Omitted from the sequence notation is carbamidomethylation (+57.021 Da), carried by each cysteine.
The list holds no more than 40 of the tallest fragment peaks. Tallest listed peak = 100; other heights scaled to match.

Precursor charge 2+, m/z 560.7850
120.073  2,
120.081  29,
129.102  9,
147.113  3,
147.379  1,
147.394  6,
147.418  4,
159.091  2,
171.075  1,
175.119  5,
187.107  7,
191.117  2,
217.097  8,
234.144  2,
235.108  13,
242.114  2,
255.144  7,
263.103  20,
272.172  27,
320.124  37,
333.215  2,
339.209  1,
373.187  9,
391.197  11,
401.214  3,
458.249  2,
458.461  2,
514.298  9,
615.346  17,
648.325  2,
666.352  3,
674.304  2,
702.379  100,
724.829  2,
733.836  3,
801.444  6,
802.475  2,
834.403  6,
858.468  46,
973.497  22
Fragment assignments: y6 702.379; y8 858.468; b3 320.124; Imm-F 120.081; y2 272.172; y9 973.497; b2 263.103; y5 615.346; a2 235.108; y4 514.298; y2-NH3 255.144; internal VS 187.107; y7 801.444; y1 175.119; y3 401.214
Proposed peptides:
#1 FDGVSTIEPR (prob. 0.99)
Modifications: none | Chemical formula: C49H77N13O17 | Monoisotopic mass: 1119.5560 Da | Measured neutral mass: 1119.555 Da

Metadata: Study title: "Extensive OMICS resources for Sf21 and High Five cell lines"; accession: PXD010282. Organisms in this study: Spodoptera frugiperda and Trichoplusia ni. Experimental condition: strain: High Five; material: cells; extract: tryptic peptides, high pH reversed-phase prefractionated; method: MaxQuant Andromeda peak list, HCD FTMS. The digestion used trypsin. Fragments with a clear isotope pattern were recalculated as singly charged ions.